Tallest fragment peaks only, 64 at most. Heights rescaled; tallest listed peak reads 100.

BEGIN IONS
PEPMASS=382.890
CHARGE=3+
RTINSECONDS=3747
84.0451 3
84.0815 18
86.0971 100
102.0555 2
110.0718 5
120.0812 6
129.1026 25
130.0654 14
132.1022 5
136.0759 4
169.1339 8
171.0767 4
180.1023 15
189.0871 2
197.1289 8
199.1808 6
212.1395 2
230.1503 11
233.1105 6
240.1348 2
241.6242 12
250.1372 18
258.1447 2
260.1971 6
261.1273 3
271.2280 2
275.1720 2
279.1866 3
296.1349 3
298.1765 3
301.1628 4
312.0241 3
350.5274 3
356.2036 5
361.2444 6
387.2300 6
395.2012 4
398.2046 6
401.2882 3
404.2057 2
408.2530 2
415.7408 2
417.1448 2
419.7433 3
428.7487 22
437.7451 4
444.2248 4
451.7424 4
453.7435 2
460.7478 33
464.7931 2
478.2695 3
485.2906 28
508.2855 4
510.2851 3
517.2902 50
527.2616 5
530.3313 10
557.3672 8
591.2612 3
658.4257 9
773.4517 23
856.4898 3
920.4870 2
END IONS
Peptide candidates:
1. ILM[Oxidation]DKERLL: almost certain
Modifications: oxidation on M3
Share of listed intensity explained: 59%
From protein: Protein AATF (AATF, Q9NY61)
Residues: 399-407
Observed mass: 1145.648 Da
Marked peaks: 84.0451 = immonium E-H2O, 84.0815 = immonium K-NH3, 86.0971 = immonium L/I, 102.0555 = immonium E, 132.1022 = y1, 199.1808 = a2, 261.1273 = internal LM[Oxidation], 356.2036 = b3-H2O, 387.2300 = y6^2, 401.2882 = y3, 428.7487 = y7-CH4SO^2, 451.7424 = b7^2, 460.7478 = y7^2, 485.2906 = y8-CH4SO^2, 508.2855 = b8^2, 517.2902 = y8^2, 530.3313 = y4, 658.4257 = y5, 773.4517 = y6, 856.4898 = y7-CH4SO, 920.4870 = y7
Likely interfering peptide: KEWM[Oxidation]PVTKL/3 at m/z 383.21, with 258.1447 = b2, 260.1971 = y2, 361.2444 = y3, 444.2248 = b3, 557.3672 = y5, 591.2612 = b4

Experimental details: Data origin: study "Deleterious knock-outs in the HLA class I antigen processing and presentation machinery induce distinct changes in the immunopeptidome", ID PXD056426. The sample comes from Homo sapiens. Sample details: strain: HAP1; material: cultured cells; extract: HLA class I immunopeptides (W6/32 immunoprecipitation). The peptides under study were measured in the absence of a protease digestion step. Instrument: Q Exactive HF, HCD.